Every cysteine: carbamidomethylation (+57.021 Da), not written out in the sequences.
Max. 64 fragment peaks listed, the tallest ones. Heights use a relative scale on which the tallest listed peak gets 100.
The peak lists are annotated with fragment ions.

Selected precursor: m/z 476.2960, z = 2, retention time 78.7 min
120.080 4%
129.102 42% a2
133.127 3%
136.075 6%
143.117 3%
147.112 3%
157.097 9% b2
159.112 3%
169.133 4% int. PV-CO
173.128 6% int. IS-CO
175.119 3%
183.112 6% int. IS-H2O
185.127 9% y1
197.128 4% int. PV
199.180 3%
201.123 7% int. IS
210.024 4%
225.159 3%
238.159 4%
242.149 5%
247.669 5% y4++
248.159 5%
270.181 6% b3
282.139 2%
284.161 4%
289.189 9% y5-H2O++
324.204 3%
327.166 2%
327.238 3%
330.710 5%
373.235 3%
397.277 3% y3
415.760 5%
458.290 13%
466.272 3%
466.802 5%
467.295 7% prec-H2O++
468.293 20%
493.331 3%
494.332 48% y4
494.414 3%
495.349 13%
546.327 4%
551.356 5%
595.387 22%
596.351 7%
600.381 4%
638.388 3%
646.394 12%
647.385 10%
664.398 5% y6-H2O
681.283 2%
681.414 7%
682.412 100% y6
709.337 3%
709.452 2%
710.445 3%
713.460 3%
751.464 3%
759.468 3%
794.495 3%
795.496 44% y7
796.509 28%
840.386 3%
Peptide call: GVISTPVIR(+10.01)
Chance of being right: 0.99
Alternatives: -
Mods: a heavy SILAC label on R9 | Theoretical neutral mass: 950.5788 Da | Explained intensity: 55% | Backbone bonds with an ion: 5 of 8 | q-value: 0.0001 | Taxon: Homo sapiens | Measured neutral mass: 950.577 Da

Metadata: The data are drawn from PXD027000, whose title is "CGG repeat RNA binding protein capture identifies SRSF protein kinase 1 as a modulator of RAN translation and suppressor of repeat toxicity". Organism: Homo sapiens. The sample: strain: HEK293T; material: cells; extract: FLAG pull-down of PP7-tagged RNA. Proteolysis was carried out with trypsin. Spectra from Orbitrap Fusion, fragmentation method HCD.